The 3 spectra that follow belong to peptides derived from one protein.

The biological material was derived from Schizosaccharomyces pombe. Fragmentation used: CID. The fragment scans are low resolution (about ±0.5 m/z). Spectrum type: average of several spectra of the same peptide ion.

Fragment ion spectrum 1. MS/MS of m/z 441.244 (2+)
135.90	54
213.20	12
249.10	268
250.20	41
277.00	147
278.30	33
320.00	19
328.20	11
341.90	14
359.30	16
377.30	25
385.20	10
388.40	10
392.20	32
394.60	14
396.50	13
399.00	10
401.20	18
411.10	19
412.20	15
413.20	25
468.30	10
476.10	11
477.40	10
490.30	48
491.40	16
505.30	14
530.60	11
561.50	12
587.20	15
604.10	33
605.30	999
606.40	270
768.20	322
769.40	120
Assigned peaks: 135.90 = imm Y, 249.10 = a2, 277.00 = b2, 278.30 = y2, 377.30 = y3, 392.20 = b3, 490.30 = y4, 491.40 = y4 iso1, 604.10 = b5, 605.30 = y5, 606.40 = y5 iso1, 768.20 = y6
First choice: IYDIVMK, 99%

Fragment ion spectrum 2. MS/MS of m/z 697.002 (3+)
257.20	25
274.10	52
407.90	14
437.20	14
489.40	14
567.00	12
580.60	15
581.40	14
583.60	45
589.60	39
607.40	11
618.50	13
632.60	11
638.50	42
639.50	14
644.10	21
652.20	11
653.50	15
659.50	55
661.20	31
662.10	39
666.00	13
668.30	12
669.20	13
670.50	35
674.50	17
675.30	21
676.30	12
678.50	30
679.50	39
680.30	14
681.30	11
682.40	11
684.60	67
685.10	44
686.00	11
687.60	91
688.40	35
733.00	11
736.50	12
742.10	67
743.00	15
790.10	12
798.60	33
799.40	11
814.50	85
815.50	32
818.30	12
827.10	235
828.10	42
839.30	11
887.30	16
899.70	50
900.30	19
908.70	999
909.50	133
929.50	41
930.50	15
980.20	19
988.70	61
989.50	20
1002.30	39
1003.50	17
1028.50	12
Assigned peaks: 274.10 = b2, 583.60 = y10 2+, 638.50 = b11 2+, 659.50 = y17 3+, 684.60 = y12 2+, 742.10 = y13 2+, 798.60 = y14 2+, 814.50 = y7, 815.50 = y7 iso1, 827.10 = y15 2+, 908.70 = y16 2+, 929.50 = y8, 930.50 = y8 iso1, 988.70 = y17 2+
First choice: LC(cam)YGLDSDHVDPVEITQK, 99%

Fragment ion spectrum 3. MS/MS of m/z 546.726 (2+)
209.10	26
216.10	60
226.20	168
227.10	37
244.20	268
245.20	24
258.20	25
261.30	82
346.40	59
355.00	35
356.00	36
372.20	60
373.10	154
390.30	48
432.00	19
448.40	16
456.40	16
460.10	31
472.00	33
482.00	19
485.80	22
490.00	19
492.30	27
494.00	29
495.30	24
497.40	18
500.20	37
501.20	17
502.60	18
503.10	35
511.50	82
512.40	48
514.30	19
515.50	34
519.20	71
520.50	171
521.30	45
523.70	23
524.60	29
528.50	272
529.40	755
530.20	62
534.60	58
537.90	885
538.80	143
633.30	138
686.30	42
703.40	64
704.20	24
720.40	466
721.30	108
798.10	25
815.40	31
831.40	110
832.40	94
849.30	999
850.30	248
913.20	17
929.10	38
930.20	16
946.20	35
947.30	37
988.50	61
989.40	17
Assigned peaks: 216.10 = a2, 226.20 = b2-H2O, 244.20 = b2, 261.30 = y2, 372.20 = y3-H2O, 373.10 = b3, 390.30 = y3, 460.10 = b4, 519.20 = y4, 537.90 = precursor-H2O 2+, 633.30 = y5, 686.30 = b6-NH3, 720.40 = y6, 721.30 = y6 iso1, 815.40 = b7-NH3, 831.40 = y7-H2O, 849.30 = y7, 850.30 = y7 iso1
First choice: NEESNEENK, 99%

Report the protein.
Ribonucleoside-diphosphate reductase large chain (cdc22, P36602).

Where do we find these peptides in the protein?
LCYGLDSDHVDPVEITQK (25-42), IYDIVMK (120-126), NEESNEENK (760-768).

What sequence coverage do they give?
Coverage 4% (34/811 residues).